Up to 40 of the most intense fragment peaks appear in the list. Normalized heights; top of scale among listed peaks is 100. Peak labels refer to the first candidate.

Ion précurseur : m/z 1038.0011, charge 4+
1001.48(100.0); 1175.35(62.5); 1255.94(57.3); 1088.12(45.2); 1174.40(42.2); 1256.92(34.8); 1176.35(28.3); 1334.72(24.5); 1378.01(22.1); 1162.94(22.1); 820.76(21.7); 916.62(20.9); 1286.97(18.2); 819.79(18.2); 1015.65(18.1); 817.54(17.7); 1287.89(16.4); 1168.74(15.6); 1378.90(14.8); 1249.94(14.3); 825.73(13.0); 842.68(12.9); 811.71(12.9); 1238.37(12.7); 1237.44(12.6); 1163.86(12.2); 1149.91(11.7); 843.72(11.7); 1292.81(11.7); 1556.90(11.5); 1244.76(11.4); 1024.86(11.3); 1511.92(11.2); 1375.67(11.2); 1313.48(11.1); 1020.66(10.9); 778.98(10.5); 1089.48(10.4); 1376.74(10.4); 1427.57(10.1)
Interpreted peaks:
817.54  y8
825.73  b21+++
916.62  y9
1015.65  y10
1089.48  y20++
1174.40  y32+++
1255.94  y23++
Proposed peptides:
#1 C[Carbamidomethyl]ILNKPTPDQKVEDGEFEEN[Deamidated]EVYAVDIVVSSGEGKPR - toss-up
#2 C[Carbamidomethyl]ILNKPTPDQKVEDGEFEENEVYAVDIVVSSGEGKPR isolated at M+1 - long shot

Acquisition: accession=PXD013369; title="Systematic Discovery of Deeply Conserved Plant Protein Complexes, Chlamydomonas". Material from Chlamydomonas reinhardtii was analysed. Experimental condition: run type: fraction series; strain: UTEX 2337 (cell wall-less); material: whole cells; extract: nuclear extract (CelLytic PN kit); method: size exclusion fractionation (BioSep-SEC-s4000), Orbitrap Fusion; fraction: 34. Digestion of the proteins employed trypsin. Fragment m/z values are accurate only to about 0.5.